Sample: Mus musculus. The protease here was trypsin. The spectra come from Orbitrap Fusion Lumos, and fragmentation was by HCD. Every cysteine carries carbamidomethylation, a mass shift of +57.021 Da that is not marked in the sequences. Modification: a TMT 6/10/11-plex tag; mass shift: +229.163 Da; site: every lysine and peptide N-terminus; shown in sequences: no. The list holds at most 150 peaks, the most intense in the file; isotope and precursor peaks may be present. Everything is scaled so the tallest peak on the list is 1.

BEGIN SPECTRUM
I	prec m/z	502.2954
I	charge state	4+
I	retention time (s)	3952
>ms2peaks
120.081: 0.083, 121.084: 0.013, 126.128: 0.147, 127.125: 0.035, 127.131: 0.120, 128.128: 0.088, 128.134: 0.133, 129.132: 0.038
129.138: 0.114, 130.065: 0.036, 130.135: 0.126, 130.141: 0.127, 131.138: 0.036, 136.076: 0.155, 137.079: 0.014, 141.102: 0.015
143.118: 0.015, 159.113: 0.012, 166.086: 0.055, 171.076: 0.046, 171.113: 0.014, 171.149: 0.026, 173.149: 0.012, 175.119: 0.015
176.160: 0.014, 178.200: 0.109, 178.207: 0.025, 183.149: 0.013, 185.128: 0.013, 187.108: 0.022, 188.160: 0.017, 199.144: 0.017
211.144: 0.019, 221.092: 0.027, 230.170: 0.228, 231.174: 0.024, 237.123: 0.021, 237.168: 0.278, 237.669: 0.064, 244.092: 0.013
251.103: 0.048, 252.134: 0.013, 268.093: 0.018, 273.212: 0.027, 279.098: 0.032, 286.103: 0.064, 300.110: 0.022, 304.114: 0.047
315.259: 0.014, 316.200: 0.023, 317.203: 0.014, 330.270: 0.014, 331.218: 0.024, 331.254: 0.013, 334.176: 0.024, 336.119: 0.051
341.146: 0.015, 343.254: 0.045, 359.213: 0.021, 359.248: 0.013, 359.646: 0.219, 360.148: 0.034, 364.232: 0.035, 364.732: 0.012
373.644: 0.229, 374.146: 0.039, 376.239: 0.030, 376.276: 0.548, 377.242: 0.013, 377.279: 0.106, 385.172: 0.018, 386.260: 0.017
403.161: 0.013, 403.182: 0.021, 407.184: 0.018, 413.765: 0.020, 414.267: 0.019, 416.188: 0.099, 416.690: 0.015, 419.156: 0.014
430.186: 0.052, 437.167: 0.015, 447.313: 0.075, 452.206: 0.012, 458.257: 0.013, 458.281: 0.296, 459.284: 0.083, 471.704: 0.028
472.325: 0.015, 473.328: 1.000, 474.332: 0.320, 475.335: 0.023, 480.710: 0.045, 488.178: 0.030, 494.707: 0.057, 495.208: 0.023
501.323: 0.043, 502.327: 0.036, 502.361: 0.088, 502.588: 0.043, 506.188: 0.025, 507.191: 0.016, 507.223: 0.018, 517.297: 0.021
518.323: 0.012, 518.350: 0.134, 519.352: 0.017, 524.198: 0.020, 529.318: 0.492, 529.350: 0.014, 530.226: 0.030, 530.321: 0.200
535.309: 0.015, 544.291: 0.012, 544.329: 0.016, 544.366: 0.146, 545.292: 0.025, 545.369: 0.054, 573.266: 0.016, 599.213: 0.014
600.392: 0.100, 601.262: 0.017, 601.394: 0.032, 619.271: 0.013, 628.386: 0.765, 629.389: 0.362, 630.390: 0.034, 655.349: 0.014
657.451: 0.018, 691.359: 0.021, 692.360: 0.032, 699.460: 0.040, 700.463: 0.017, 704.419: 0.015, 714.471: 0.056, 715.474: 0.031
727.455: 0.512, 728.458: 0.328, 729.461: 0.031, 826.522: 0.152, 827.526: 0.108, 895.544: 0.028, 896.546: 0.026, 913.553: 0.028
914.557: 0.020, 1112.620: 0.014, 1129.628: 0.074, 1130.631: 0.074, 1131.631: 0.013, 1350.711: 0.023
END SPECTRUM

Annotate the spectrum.
126.128 is reporter ion; 127.125 is reporter ion; 127.131 is reporter ion; 128.128 is reporter ion; 128.134 is reporter ion; 129.132 is reporter ion; 129.138 is reporter ion; 130.135 is reporter ion; 130.141 is reporter ion; 131.138 is reporter ion; 136.076 is Y immonium; 137.079 is Y immonium isotope; 143.118 is internal AV-CO; 159.113 is internal VS-CO; 171.113 is internal AV; 171.149 is internal VV-CO; 185.128 is internal LA; 187.108 is internal VS; 199.144 is internal VV; 221.092 is internal YG; 230.170 is tag ion; 231.174 is tag ion isotope; 237.168 is y2^2; 237.669 is y2^2 isotope; 251.103 is internal DY-CO; 279.098 is internal DY; 286.103 is internal STD-H2O; 304.114 is internal STD; 315.259 is a1; 334.176 is internal YGL; 336.119 is internal DYG; 343.254 is b1; 359.248 is y1-NH3; 376.276 is y1; 377.279 is y1 isotope; 403.182 is internal VSTD; 437.167 is internal TDYG; 458.281 is b2; 459.284 is b2 isotope; 473.328 is y2; 474.332 is y2 isotope; 475.335 is y2 2nd isotope; 529.318 is b3; 530.321 is b3 isotope; 544.366 is y3; 545.369 is y3 isotope; 600.392 is a4; 601.394 is a4 isotope; 628.386 is b4; 629.389 is b4 isotope; 630.390 is b4 2nd isotope; 657.451 is y4; 699.460 is a5; 700.463 is a5 isotope; 714.471 is y5; 715.474 is y5 isotope; 727.455 is b5; 728.458 is b5 isotope; 729.461 is b5 2nd isotope; 826.522 is b6; 827.526 is b6 isotope; 895.544 is b7-H2O; 896.546 is b7-H2O isotope; 913.553 is b7; 914.557 is b7 isotope; 1129.628 is b9; 1130.631 is b9 isotope; 1131.631 is b9 2nd isotope

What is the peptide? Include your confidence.
LDAVVVSTDYGLAPK (99%)

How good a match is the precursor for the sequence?
Theory gives m/z 502.2948; the error is then +1.2 ppm.